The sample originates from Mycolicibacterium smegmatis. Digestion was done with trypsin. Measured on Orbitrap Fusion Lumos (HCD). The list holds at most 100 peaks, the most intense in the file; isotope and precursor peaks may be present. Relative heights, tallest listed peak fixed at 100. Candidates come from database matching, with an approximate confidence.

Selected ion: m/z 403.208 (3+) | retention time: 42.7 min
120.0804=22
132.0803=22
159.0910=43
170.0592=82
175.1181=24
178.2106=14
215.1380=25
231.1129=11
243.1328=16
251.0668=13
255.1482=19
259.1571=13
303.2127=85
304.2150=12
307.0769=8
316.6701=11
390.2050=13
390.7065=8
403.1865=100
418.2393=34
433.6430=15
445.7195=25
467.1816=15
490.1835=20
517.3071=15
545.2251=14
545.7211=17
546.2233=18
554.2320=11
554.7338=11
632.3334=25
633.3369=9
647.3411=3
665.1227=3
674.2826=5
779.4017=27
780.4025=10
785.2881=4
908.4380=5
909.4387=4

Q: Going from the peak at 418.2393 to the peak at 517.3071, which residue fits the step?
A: The spacing comes out at 99.0678. That corresponds to valine (V), residue mass 99.0684.

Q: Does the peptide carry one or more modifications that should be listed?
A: None.

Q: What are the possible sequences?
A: WLEFDVDKR, probability 0.99

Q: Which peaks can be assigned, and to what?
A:
y2: 303.21
immonium W: 159.09
y3: 418.24
y6: 779.40
y5: 632.33
y7-H2O^2+: 445.72
int(LE-CO): 215.14
y1: 175.12
immonium F: 120.08
int(LE): 243.13
y4: 517.31
y4^2+: 259.16
y6^2+: 390.21
y2 13C: 304.22
y5^2+: 316.67
y6 13C: 780.40
y5 13C: 633.34
y6^2+ 13C: 390.71
y7: 908.44
y7 13C: 909.44

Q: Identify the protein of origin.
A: DNA-directed RNA polymerase subunit beta (rpoB, P60281), residues 202 to 210.

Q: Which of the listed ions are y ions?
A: y1, y2, y3, y4, y5, y6 and y7.